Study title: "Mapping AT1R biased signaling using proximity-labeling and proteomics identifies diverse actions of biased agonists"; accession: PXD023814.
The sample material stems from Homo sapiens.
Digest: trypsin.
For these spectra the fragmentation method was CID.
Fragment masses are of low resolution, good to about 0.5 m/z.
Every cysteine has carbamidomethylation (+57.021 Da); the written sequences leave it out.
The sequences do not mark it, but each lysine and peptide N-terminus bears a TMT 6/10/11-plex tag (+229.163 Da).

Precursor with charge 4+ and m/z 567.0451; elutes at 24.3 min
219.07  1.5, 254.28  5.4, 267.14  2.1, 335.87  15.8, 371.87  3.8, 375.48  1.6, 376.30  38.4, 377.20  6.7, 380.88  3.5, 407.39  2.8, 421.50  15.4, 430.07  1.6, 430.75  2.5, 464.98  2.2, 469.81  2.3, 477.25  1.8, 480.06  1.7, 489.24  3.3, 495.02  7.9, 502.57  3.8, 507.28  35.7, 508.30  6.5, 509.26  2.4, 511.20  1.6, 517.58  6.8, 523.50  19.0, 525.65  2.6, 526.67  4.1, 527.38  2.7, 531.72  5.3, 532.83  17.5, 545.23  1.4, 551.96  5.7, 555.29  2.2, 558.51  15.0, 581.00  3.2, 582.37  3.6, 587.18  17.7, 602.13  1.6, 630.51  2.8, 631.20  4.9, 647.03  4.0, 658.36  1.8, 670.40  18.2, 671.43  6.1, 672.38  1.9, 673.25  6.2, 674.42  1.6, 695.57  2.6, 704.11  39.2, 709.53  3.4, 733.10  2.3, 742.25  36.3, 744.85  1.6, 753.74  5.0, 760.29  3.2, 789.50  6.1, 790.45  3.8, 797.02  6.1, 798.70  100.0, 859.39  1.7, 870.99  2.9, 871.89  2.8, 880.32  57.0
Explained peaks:
y1	376.30
y2	507.28
y3	670.40
y3(2+)	335.87
y8(2+)	647.03
y9(2+)	704.11
y11(2+)	797.02
b5	673.25
b6	760.29
b12(2+)	742.25
b13(2+)	798.70
b14(2+)	880.32
b3-H2O	527.38
y1 13C	377.20
y2 13C	508.30
y3 13C	671.43
b5 13C	674.42
Possible identities:
1. SLDGASVNENHEIYMK 99%
Modifications: only the fixed ones | Monoisotopic mass: 2264.1513 Da | Precursor mass error: +0.0 ppm | Explained intensity: 64% | Bonds covered: 8 of 15 | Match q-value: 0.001